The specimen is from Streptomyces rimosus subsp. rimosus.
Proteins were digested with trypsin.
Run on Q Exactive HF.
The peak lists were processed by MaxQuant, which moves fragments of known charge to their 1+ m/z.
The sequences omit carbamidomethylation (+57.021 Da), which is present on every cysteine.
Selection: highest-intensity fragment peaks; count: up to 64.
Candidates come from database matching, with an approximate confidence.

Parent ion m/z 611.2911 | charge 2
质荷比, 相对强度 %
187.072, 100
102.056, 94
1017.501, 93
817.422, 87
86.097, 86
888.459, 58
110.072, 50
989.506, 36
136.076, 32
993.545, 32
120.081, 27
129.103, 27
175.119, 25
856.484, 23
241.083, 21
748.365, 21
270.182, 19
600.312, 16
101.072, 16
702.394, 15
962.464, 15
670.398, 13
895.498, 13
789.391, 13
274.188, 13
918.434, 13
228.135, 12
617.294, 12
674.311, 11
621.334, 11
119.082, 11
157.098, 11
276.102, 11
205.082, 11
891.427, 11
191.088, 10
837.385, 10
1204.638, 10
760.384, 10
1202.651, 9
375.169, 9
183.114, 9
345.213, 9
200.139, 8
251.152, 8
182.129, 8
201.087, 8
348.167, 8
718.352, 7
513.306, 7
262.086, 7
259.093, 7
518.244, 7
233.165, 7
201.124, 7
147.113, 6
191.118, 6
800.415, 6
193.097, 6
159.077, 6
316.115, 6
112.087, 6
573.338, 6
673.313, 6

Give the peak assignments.
m/z 205.082: y2
m/z 157.098: b2
m/z 702.394: b6
m/z 817.422: b7
m/z 888.459: b8
m/z 1017.501: b9
m/z 187.072: y2-H2O
m/z 316.115: y3-H2O
m/z 129.103: a2
m/z 989.506: a9
m/z 201.087: int AE
m/z 241.083: int EE-H2O
m/z 259.093: int EE
m/z 86.097: immonium L/I
m/z 102.056: immonium E
m/z 112.087: immonium R-NH3
m/z 120.081: immonium F

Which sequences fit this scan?
VGFRLEDAEEG
ID confidence: confident
Close rivals: none in contention

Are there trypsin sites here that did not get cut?
Number missed: 1, directly after R4.